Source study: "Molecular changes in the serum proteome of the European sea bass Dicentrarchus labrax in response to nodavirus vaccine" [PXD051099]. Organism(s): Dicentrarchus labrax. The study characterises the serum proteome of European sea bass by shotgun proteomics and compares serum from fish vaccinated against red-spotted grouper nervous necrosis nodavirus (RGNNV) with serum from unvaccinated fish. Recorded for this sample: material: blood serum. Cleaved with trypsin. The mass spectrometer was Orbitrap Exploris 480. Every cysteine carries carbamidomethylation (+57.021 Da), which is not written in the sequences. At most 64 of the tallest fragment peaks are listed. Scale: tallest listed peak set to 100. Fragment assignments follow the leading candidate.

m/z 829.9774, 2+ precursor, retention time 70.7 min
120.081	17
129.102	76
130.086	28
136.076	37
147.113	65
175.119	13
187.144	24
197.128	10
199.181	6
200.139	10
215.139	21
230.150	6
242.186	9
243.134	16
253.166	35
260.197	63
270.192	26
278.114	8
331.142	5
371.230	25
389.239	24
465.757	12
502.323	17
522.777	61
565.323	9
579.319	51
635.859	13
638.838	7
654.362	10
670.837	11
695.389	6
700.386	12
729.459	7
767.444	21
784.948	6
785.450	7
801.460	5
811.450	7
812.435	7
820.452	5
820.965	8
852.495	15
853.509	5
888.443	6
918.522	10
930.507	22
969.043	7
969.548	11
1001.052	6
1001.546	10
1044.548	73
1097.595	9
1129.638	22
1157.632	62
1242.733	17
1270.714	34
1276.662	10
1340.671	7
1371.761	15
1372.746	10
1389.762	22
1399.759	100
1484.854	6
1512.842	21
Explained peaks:
m/z 1399.759: b12
m/z 129.102: y1-H2O
m/z 1044.548: b9
m/z 147.113: y1
m/z 260.197: y2
m/z 1157.632: b10
m/z 522.777: b9++
m/z 579.319: b10++
m/z 136.076: imm(Y)
m/z 253.166: b2-NH3
m/z 1270.714: b11
m/z 130.086: y1-NH3
m/z 270.192: b2
m/z 371.230: y3-H2O
m/z 389.239: y3
m/z 1389.762: y12
m/z 1129.638: a10
m/z 930.507: b8
m/z 215.139: internal Q[+0.9840]L-CO
m/z 767.444: b7
m/z 1512.842: b13
m/z 502.323: y4
m/z 243.134: internal Q[+0.9840]L
m/z 1371.761: y12-H2O
m/z 635.859: b11++
m/z 465.757: b8++
m/z 700.386: b12++
m/z 654.362: b6
m/z 1372.746: y12-NH3
m/z 242.186: y2-H2O
m/z 278.114: internal YN
m/z 820.965: prec-H2O++
m/z 695.389: y12++
m/z 1484.854: a13
Likeliest peptide: LRPASQ[+0.9840]LYNIIEIK (fairly high)
Formula: C76H127N19O22
Theoretical neutral mass: 1657.9403 Da
Share of listed intensity explained: 79%
Cleavages seen: 9 of 13
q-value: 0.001
Order not shown by the fragments: L1-R2, P3-Q6